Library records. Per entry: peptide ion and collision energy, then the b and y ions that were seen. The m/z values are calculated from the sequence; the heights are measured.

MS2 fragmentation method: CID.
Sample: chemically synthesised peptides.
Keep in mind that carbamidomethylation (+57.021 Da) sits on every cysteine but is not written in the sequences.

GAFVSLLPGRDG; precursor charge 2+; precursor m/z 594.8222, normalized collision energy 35
276.13 4 b3
347.17 4 y3
375.20 4 b4
404.19 2 y4
462.23 5 b5
499.79 4 b10^2
501.24 100 y5
530.79 3 y10^2
557.31 26 b11^2
566.31 8 y11^2
575.32 17 b6
614.33 34 y6
688.40 62 b7
727.41 8 y7
785.46 2 b8
814.44 17 y8
913.51 2 y9
998.58 3 b10

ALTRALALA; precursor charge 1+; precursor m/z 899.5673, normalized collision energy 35
442.28 18 b4
513.31 14 b5
614.40 21 y6
626.40 12 b6
697.44 24 b7
715.45 13 y7
810.52 100 b8
828.53 78 y8

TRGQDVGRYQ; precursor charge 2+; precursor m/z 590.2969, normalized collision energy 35
258.16 3 b2
310.14 4 y2
315.18 2 b3
435.73 19 b8^2
443.24 2 b4
466.24 2 y3
517.26 16 b9^2
523.26 10 y4
539.77 3 y9^2
558.26 100 b5
622.33 88 y5
657.33 6 b6
714.35 2 b7
737.36 5 y6
922.44 13 y8

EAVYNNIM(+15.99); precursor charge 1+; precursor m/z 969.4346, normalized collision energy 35
279.14 3 y2
393.18 13 y3
507.22 33 y4
577.26 8 b5
670.29 83 y5
691.30 23 b6
769.35 50 y6
804.39 100 b7

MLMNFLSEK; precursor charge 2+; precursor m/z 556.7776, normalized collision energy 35
245.13 20 b2
276.16 1 y2
363.19 18 y3
376.17 4 b3
434.72 5 y7^2
476.27 7 y4
490.22 3 b4
491.26 5 y8^2
623.34 7 y5
637.28 3 b5
737.38 26 y6
750.37 7 b6
868.42 100 y7
966.44 1 b8
981.51 14 y8

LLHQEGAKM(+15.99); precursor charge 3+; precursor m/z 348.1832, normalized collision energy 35
166.05 3 y1
211.61 2 y4^2
227.18 5 b2
246.65 3 b4^2
294.15 2 y2
311.17 8 b5^2
339.68 9 b6^2
364.23 7 b3
365.19 5 y3
408.69 35 y7^2
422.21 16 y4
439.25 3 b8^2
465.23 100 y8^2
492.29 1 b4
551.25 1 y5
679.31 2 y6

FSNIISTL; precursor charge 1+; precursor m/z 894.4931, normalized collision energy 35
349.15 7 b3
433.27 3 y4
462.23 39 b4
546.35 3 y5
575.32 100 b5
660.39 4 y6
662.35 29 b6
747.42 2 y7
763.40 56 b7

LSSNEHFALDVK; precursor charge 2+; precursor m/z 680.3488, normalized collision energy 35
246.18 42 y2
361.21 10 y3
415.23 2 y7^2
443.71 1 b8^2
474.29 9 y4
479.75 1 y8^2
500.25 2 b9^2
531.24 5 b5
536.77 10 y9^2
545.33 17 y5
557.76 9 b10^2
580.29 55 y10^2
607.30 3 b11^2
623.81 31 y11^2
668.30 16 b6
692.40 19 y6
815.37 16 b7
829.46 31 y7
886.41 13 b8
958.50 9 y8
999.49 18 b9
1072.54 4 y9
1114.52 100 b10
1159.57 6 y10
1213.58 18 b11
1246.61 1 y11

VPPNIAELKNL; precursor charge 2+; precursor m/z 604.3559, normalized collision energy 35
197.13 4 b2
246.14 4 y2
374.24 4 y3
481.79 2 b9^2
487.32 5 y4
506.30 17 y9^2
521.31 7 b5
538.81 10 b10^2
554.82 100 y10^2
592.35 3 b6
616.37 2 y5
687.40 8 y6
721.39 6 b7
800.49 2 y7
834.47 10 b8
914.53 1 y8
962.57 13 b9
1011.58 41 y9

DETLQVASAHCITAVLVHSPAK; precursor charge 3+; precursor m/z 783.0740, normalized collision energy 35
245.08 4 b2
270.15 1 y5^2
315.20 3 y3
346.12 9 b3
376.23 2 y7^2
402.23 7 y4
425.76 1 y8^2
459.21 5 b4
461.28 2 y9^2
526.75 2 b10^2
539.29 13 y5
568.35 3 y11^2
587.27 7 b5
606.77 4 b11^2
638.36 15 y6
648.36 10 y12^2
663.31 2 b12^2
686.34 13 b6
713.84 4 b13^2
716.89 17 y13^2
749.35 9 b14^2
751.45 24 y7
752.41 20 y14^2
757.37 9 b7
795.92 31 y15^2
798.89 8 b15^2
831.44 100 y16^2
844.40 2 b8
850.51 5 y8
855.43 11 b16^2
880.98 71 y17^2
904.96 3 b17^2
915.44 4 b9
921.55 7 y9
945.01 89 y18^2
973.49 13 b18^2
1001.55 26 y19^2
1017.01 11 b19^2
1022.60 11 y10
1052.50 32 b10
1065.54 4 b20^2
1101.05 6 b21^2
1116.59 1 y21^2
1135.68 2 y11
1295.71 1 y12
1325.62 1 b12
1426.66 1 b13
1497.70 2 b14

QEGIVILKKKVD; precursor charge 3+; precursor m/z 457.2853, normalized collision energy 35
233.11 3 y2
258.11 4 b2
309.20 3 y5^2
361.21 3 y3
365.74 15 y6^2
422.29 27 y7^2
428.21 2 b4
441.28 2 b8^2
471.82 100 y8^2
489.30 8 y4
527.28 1 b5
528.36 8 y9^2
556.87 65 y10^2
569.37 3 b10^2
617.40 8 y5
618.91 3 b11^2
621.40 4 y11^2
640.37 1 b6
730.48 6 y6